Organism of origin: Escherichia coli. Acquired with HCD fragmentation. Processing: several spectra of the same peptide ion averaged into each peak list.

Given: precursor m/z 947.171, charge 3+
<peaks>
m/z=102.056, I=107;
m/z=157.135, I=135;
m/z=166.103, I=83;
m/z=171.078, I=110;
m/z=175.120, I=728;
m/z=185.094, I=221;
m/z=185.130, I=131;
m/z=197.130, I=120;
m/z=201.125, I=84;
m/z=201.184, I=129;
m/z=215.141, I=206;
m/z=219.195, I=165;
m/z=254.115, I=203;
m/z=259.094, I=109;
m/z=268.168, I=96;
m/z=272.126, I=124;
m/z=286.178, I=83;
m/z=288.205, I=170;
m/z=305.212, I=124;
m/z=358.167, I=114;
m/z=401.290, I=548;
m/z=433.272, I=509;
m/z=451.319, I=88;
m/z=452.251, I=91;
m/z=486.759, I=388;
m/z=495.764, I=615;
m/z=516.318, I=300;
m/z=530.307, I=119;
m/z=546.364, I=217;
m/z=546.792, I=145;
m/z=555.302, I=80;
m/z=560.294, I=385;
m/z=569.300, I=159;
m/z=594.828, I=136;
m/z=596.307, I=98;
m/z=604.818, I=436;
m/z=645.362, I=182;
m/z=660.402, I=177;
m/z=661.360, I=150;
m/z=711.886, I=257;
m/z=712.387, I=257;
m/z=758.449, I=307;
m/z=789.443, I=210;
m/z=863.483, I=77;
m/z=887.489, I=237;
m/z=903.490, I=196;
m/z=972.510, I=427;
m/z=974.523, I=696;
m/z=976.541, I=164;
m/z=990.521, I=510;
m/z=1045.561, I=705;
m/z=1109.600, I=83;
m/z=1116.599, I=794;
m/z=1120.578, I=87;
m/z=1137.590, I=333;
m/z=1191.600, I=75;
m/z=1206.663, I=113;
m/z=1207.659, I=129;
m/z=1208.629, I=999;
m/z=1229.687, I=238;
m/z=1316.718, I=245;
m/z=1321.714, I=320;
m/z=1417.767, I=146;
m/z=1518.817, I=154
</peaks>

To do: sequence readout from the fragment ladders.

The precursor, m/z 947.171 with charge state 3+, has neutral mass 2838.491 Da.

y-ion series, C-terminus onward, starting at 19.018 (water plus a proton):
y1 175.120: +156.102 = R
y2 288.205: +113.085 = L/I
y3 401.290: +113.085 = L/I
y4 516.318: +115.028 = D
y5 645.362: +129.044 = E
y6 758.449: +113.087 = L/I
y7 887.489: +129.040 = E
y8 974.523: +87.034 = S
y9 1045.561: +71.038 = A
y10 1116.599: +71.038 = A
y11 1229.687: +113.088 = L/I
y12 1316.718: +87.031 = S
y13 1417.767: +101.049 = T
y14 1518.817: +101.050 = T
From the end of the y ladder to the whole peptide (MH+): 1320.68 = a gap, not read here

Here is the b series, read from the N-terminus and starting from a proton (1.007):
b1 433.272: +432.265 = Q with the terminal +304.21
b2 546.364: +113.092 = L/I
b3 660.402: +114.038 = N
b4 789.443: +129.041 = E
b5 903.490: +114.047 = N
b6 990.521: +87.031 = S
b7 1137.590: +147.069 = F
b8 1208.629: +71.039 = A
b9 1321.714: +113.085 = L/I

The assignment is [iTRAQ8plex]-QLNENSFAITTSLAASEIEDLIR, and calculation gives its mass as 2838.492 Da. The ladders do not distinguish L from I.

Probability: 99%
Fragment assignments: 175.120 y1; 288.205 y2; 401.290 y3; 516.318 y4; 645.362 y5; 758.449 y6; 887.489 y7; 974.523 y8; 1045.561 y9; 1116.599 y10; 1229.687 y11; 1316.718 y12; 1417.767 y13; 1518.817 y14; 433.272 b1; 546.364 b2; 660.402 b3; 789.443 b4; 903.490 b5; 990.521 b6; 1137.590 b7; 1208.629 b8; 1321.714 b9; 972.510 b6-H2O; 1120.578 b7-NH3; 1191.600 b8-NH3; 1109.600 a7; 157.135 int. AI-CO; 185.130 int. AI; 197.130 int. IT-H2O; 201.125 int. SL; 215.141 int. IT; 268.168 int. AIT-H2O; 286.178 int. AIT; 358.167 int. IED; 102.056 imm E; 305.212 intact tag